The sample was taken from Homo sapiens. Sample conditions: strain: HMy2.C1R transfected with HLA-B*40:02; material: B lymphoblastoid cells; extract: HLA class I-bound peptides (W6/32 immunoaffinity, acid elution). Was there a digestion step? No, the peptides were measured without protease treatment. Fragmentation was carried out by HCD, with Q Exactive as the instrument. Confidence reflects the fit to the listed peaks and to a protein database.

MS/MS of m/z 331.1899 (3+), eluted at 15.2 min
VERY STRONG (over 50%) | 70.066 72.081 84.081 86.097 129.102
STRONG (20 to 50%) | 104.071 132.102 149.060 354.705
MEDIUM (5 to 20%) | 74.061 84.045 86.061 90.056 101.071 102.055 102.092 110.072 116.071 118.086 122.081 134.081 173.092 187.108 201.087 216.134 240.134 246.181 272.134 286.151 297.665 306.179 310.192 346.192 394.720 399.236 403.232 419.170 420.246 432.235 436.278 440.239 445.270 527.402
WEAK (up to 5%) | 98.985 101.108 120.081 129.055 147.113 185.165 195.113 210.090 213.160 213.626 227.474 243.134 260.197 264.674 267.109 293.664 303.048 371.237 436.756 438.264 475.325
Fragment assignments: 90.056 y1 +A, 187.108 y2 +P, 432.235 y8(2+), 306.179 b5(2+), 354.705 b6(2+) +P, 403.232 b7(2+) +P, 240.134 b2-18, 297.665 b5-17(2+), 346.192 b6-17(2+), 394.720 b7-17(2+), 101.108 a1, 70.066 imm P, 84.045 imm E-18, 84.081 imm K-17, 101.071 imm Q, 102.055 imm E
Call: KEKQPPPPA (98%)
Share of listed intensity explained: 36%
Bond coverage: 5 of 8
From protein: Interferon regulatory factor 2-binding protein 2 (IRF2BP2, Q7Z5L9)
Position in protein: 257-265
Protein's organism: Homo sapiens
Precursor neutral mass: 990.548 Da
Stretches of unproven order: E2-P5